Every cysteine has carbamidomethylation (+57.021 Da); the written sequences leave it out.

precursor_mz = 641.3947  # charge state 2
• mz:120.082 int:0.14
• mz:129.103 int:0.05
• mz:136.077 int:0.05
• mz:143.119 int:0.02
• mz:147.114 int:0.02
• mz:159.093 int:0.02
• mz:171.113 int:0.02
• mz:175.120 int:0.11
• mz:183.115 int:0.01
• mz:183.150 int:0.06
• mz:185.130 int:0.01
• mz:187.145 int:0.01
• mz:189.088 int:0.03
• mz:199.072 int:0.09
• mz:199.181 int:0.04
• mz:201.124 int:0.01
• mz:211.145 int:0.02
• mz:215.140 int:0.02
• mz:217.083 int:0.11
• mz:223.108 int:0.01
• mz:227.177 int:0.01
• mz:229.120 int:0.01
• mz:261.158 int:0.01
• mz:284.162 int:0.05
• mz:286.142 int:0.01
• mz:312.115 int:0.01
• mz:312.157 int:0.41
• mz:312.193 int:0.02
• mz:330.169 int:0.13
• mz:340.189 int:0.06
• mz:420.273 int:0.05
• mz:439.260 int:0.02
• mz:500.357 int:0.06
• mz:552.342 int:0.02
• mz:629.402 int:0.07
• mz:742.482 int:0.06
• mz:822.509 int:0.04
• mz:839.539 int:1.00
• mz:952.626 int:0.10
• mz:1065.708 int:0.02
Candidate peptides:
1) DTLLPLEVLLR (almost certain)
Elemental formula: C59H104N14O17; Mass error: +3.5 ppm; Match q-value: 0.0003; Order not fixed by the main ion series: D1-T2, V8-L10
Peak annotations: y1 (175.120), y4 (500.357), y5 (629.402), y6 (742.482), y7 (839.539), y7++ (420.273), y8 (952.626), y9 (1065.708), b2 (217.083), b3 (330.169), y7-NH3 (822.509), b2-H2O (199.072), b3-H2O (312.157), a2 (189.088), internal-LP-CO (183.150), internal-TL-CO (187.145), internal-LL-CO (199.181), internal-EV-CO (201.124), internal-LP (211.145), internal-TL (215.140), internal-LL (227.177), internal-EV (229.120), internal-PLE (340.189), internal-PLEV (439.260), internal-PLEVL (552.342)

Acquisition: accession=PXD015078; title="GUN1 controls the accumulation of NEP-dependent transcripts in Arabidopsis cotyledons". Sampled organism(s): Arabidopsis thaliana. Experimental condition: strain: Col-0; genotype: wild type; material: seedlings (cotyledons); treatment: none (no lincomycin); time: 6 days after sowing; extract: soluble protein fraction. Digestion: trypsin. Mass spectrometer used: Q Exactive.